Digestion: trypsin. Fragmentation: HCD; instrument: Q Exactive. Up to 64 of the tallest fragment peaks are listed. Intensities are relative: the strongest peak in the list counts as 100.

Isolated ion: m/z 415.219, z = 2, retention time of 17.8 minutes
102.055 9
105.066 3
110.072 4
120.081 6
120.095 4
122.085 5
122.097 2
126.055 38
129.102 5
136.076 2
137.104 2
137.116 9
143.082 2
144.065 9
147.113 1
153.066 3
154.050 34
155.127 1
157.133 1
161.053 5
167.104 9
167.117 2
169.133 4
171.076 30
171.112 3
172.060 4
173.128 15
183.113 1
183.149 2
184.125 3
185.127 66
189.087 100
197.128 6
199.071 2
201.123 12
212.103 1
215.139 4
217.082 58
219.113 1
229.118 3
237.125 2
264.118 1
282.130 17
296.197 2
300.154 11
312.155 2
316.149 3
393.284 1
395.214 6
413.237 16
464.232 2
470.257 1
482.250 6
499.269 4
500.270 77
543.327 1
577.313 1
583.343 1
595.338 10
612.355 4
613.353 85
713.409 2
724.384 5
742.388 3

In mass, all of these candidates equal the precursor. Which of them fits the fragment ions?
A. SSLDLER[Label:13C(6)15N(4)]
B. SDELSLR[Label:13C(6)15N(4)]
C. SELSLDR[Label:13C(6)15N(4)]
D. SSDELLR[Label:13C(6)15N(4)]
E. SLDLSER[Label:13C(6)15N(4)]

The answer is C.

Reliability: confident
Peaks accounted for: a2+ = 189.087, y5+ = 613.353, y4+ = 500.270, y1+ = 185.127, b2+ = 217.082, y3+ = 413.237, internal LS-CO = 173.128, internal LS = 201.123, y2+ = 300.154, y5-H2O+ = 595.338, imm(E) = 102.055, y6-H2O+ = 724.384, internal SLD = 316.149, y6+ = 742.388, internal LD = 229.118, b2-H2O+ = 199.071, b3-H2O+ = 312.155, y1-H2O+ = 167.117, internal LS-H2O = 183.113